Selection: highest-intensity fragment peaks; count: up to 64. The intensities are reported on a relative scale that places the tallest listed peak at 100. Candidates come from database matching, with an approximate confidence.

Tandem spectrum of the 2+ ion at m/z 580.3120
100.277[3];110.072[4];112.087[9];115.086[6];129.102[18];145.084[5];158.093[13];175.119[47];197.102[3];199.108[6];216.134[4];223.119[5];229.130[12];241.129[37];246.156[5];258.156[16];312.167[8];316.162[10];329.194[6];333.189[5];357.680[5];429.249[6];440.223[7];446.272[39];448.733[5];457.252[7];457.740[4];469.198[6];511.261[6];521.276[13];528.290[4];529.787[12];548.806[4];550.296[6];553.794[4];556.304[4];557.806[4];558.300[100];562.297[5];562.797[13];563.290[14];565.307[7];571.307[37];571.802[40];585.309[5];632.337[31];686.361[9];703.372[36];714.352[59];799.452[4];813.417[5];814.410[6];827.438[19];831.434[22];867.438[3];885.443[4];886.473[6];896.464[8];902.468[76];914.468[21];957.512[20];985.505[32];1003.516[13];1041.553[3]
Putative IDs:
1) TRAQAGELSAR: 0.99
Theoretical neutral mass: 1158.6105 Da
Explained intensity: 75%
Bonds covered: 10 of 10
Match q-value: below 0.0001
Source protein: uroporphyrinogen-III C-methyltransferase (Amuc_0896, B2UQJ4)
Position in protein: 262-272
Taxon: Akkermansia muciniphila
Peaks accounted for: 112.087 Imm-R-NH3, 158.093 y(1)-NH3, 175.119 y(1), 229.130 y(2)-NH3, 241.129 b(2)-NH3, 246.156 y(2), 258.156 b(2), 312.167 b(3)-NH3, 316.162 y(3)-NH3, 329.194 b(3), 333.189 y(3), 357.680 b(7)++, 429.249 y(4)-NH3, 440.223 b(4)-NH3, 446.272 y(4), 448.733 b(9)-H2O++, 457.252 b(4), 457.740 b(9)++, 511.261 b(5)-NH3, 521.276 y(10)-NH3++, 528.290 b(5), 529.787 y(10)++, 571.307 precursor-H2O++, 571.802 precursor-NH3++, 585.309 b(6), 632.337 y(6), 686.361 a(7), 703.372 y(7), 714.352 b(7), 813.417 y(8)-H2O, 814.410 y(8)-NH3, 827.438 b(8), 831.434 y(8), 885.443 y(9)-NH3, 886.473 a(9), 896.464 b(9)-H2O, 902.468 y(9), 914.468 b(9), 957.512 a(10), 985.505 b(10), 1041.553 y(10)-NH3

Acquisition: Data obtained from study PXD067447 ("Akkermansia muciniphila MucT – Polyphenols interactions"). Organism(s): Akkermansia muciniphila ATCC BAA-835. Sample conditions: strain: MucT (ATCC BAA-835); material: cells; medium: basal medium; treatment: vehicle control; time: 21 h. Peptides were produced with trypsin as the protease. The instrument in this experiment was Orbitrap Exploris 480; ions were fragmented by HCD.